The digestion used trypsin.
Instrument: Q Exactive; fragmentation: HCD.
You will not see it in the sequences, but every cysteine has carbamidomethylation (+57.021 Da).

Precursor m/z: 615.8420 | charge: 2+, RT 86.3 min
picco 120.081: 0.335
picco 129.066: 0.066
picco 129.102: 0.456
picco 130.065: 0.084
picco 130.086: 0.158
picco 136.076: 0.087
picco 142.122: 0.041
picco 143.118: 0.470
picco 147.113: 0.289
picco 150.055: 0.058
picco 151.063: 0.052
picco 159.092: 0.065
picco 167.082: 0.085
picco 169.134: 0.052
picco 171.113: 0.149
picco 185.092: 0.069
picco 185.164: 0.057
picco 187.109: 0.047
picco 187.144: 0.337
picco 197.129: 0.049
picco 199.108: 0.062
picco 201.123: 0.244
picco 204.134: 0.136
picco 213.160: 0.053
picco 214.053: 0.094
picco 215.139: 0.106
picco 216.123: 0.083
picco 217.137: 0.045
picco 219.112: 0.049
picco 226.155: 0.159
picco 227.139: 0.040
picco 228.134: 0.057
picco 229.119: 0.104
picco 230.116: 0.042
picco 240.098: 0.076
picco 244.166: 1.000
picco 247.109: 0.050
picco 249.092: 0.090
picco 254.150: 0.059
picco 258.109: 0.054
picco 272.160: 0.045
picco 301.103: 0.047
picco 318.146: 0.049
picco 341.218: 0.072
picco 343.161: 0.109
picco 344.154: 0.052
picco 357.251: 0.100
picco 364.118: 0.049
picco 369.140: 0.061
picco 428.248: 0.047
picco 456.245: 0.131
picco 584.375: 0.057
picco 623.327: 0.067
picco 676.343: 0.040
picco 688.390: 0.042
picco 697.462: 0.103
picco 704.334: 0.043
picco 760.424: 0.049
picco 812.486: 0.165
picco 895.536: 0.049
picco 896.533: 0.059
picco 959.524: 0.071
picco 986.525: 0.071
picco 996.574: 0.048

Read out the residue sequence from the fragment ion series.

Neutral precursor mass: 1229.669 Da, from m/z 615.8420 at charge 2+.

Stepping through the y ions from the C-terminus, beginning from water plus a proton (19.018):
y1 147.113: +128.095 = K
y2 244.166: +97.053 = P
y3 357.251: +113.085 = L/I
y5 584.375: +227.124 = a gap that could be A + R, or L/I + N, or Q + V
y6 697.462: +113.087 = L/I
y7 812.486: +115.024 = D
y8 959.524: +147.038 = M(+15.99)
Step from the final y ion to the whole peptide (MH+): 271.15 = residues not identified by this step

b ions, from the N-terminus, starting at a proton (1.007):
b2 171.113: +170.106 = a gap that could be A + V, or G + L/I
b3 272.160: +101.047 = T

Putting the steps together: <170.106>TM[Oxidation]DL<227.124>LPK. This is not a full sequence. I and L are not distinguished.

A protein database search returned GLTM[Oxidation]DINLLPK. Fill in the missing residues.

170.106 = GL (calculated 170.106)
227.124 = NL (calculated 227.127)
Whole peptide: calculated 1229.669 Da, measured 1229.669.

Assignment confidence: 0.99
Assigned peaks:
147.113 y(1)
244.166 y(2)
357.251 y(3)
584.375 y(5)
697.462 y(6)
812.486 y(7)
959.524 y(8)
171.113 b(2)
272.160 b(3)
129.102 y(1)-H2O
130.086 y(1)-NH3
226.155 y(2)-H2O
227.139 y(2)-NH3
996.574 y(9)-CH4SO
254.150 b(3)-H2O
143.118 a(2)
341.218 int. INL
343.161 int. DIN
364.118 int. TM[Oxidation]D
456.245 int. DINL